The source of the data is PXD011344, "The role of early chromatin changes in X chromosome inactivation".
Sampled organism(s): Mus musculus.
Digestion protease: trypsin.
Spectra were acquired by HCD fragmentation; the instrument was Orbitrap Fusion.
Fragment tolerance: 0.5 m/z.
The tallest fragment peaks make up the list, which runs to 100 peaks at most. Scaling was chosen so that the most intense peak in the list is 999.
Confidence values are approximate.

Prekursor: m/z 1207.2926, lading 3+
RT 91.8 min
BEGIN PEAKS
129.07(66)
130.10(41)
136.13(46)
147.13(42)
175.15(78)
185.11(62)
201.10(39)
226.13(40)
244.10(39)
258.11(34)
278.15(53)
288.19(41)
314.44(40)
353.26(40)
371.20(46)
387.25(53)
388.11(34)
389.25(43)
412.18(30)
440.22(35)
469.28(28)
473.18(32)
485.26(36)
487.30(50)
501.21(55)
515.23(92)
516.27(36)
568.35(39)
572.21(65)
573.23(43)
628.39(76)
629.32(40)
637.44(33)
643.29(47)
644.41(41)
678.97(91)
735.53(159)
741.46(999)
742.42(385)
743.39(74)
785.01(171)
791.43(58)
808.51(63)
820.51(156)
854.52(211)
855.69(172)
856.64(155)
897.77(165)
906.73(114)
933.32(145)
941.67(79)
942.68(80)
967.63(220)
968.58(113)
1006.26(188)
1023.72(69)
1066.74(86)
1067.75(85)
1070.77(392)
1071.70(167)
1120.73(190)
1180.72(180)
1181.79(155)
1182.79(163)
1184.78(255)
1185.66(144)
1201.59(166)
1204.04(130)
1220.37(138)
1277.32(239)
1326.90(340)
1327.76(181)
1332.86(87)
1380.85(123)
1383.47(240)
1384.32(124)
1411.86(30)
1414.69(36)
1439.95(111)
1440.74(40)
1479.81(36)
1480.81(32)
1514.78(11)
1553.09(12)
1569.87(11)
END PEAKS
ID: MVFHPEREGGSEIVAATAQEVEANVLIPQEVLR as its M+1 isotope (high, 85%); else another sequence or form (very low, 15%)
Modified residues: none; Calculated mass: 3617.8512 Da; Explained intensity: 58%; Cleavages seen: 18 of 32; From protein: Paternally-expressed gene 3 protein (Peg3, Q3URU2); Precursor neutral mass: 3618.856 Da (M+1 peak); Residues the ladder does not order: M1-H4, P5-E12, A16-T17, A18-Q19, P28-E30
Ions assigned:
| m/z | ion |
|---|---|
| 175.15 | y1 |
| 288.19 | y2 |
| 387.25 | y3 |
| 741.46 | y6 |
| 854.52 | y7 |
| 967.63 | y8 |
| 1066.74 | y9 |
| 1180.72 | y10 |
| 1380.85 | y12 |
| 515.23 | b4 |
| 258.11 | b4(2+) |
| 678.97 | b12(2+) |
| 735.53 | b13(2+) |
| 785.01 | b14(2+) |
| 820.51 | b15(2+) |
| 906.73 | b17(2+) |
| 1006.26 | b19(2+) |
| 1070.77 | b20(2+) |
| 1184.78 | b22(2+) |
| 1220.37 | b23(2+) |
| 1277.32 | b24(2+) |
| 1326.90 | b25(2+) |
| 1383.47 | b26(2+) |
| 487.30 | a4 |
| 1439.95 | y27(2+) or b27(2+) |
| 742.42 | y6+i |
| 968.58 | y8+i |
| 1181.79 | y10+i |